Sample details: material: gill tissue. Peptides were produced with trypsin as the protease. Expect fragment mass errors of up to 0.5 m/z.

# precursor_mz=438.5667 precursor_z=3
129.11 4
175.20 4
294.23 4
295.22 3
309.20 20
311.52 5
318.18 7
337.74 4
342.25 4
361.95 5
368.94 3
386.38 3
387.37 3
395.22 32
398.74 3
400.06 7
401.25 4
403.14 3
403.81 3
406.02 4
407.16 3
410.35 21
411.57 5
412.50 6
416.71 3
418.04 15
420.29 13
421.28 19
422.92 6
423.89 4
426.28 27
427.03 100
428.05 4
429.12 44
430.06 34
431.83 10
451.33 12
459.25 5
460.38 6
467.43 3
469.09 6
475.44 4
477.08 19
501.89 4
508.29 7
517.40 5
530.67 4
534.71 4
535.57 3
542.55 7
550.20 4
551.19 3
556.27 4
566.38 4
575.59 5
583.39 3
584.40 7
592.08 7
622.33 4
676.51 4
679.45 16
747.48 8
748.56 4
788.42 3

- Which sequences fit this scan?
  KYANTGGNITFK
Match confidence: 99%
Could also be: none in contention

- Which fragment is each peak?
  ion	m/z
y2	294.23
y3	395.22
y4	508.29
y5	622.33
y6	679.45
b4	477.08
y8-H2O^2	410.35
b6-H2O^2	309.20
b9-H2O^2	451.33

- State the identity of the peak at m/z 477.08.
  m/z 477.08 is labelled b4, which refers to the first 4 residues (KYAN), charge 1+.

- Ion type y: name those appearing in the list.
  y2, y3, y4, y5 and y6.

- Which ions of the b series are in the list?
  b4.

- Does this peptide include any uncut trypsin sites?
  Yes, 1; the enzyme did not cut after K1.